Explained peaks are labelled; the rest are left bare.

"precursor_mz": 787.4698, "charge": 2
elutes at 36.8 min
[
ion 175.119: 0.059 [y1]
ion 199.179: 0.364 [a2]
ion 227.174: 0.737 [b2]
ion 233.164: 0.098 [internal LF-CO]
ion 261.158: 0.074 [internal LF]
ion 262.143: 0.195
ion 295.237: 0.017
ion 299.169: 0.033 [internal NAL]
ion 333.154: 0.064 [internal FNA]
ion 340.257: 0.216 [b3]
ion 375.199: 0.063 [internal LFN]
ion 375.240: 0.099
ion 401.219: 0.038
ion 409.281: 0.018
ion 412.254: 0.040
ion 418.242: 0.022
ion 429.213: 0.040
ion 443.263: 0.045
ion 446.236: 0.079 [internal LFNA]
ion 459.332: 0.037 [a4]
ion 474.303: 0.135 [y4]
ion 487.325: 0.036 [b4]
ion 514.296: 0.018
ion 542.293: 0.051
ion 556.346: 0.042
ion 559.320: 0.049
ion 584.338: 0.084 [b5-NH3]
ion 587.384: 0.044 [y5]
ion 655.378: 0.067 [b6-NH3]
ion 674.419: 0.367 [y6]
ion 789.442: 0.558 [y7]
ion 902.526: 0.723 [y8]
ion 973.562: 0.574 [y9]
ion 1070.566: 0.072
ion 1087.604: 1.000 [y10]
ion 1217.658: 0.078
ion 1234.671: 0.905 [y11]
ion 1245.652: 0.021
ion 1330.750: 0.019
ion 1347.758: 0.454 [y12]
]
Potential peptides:
1. LLLFNALDSIVISR [almost certain, 99%]
Mods: none | Precursor error: +0.7 ppm | Share of listed intensity explained: 89% | Backbone bonds with an ion: 10 of 13 | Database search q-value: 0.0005

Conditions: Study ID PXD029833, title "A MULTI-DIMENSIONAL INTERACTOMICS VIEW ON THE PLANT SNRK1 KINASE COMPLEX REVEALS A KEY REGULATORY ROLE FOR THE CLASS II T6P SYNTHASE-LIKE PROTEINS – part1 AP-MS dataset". The sample material stems from Arabidopsis thaliana. The protease used was trypsin.